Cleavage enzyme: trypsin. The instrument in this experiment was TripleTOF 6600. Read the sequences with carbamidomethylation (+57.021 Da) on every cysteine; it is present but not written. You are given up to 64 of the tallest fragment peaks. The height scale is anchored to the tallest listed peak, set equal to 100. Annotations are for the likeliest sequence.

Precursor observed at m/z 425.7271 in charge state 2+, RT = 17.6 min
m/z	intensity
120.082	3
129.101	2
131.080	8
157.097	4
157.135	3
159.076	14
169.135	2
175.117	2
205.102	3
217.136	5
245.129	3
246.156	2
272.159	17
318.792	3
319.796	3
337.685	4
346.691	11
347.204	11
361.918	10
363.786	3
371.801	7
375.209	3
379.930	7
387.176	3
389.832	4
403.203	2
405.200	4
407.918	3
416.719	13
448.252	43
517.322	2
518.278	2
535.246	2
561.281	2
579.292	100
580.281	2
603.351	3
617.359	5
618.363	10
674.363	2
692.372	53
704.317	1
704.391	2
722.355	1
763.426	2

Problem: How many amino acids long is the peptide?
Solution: Length: 8 residues.

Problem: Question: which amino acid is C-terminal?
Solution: That is arginine (R).

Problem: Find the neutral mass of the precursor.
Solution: 849.440 Da = 2 × (m/z − 1.00728).

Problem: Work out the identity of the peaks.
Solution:
131.080  a2
159.076  b2
175.117  y1
246.156  y2
272.159  b3
337.685  y6-H2O++
346.691  y6++
347.204  y3
403.203  b4
416.719  precursor-H2O++
448.252  y4
561.281  y5-H2O
579.292  y5
674.363  y6-H2O
692.372  y6

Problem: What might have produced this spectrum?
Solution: SAIMTTAR - 0.99

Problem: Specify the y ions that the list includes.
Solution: y1, y2, y3, y4, y5 and y6.

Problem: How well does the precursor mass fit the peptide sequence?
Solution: With a calculated m/z of 425.7262, the error comes to +2.1 ppm.

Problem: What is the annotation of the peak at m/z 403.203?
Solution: m/z 403.203 represents b4, namely the first 4 residues (SAIM), charge 1+.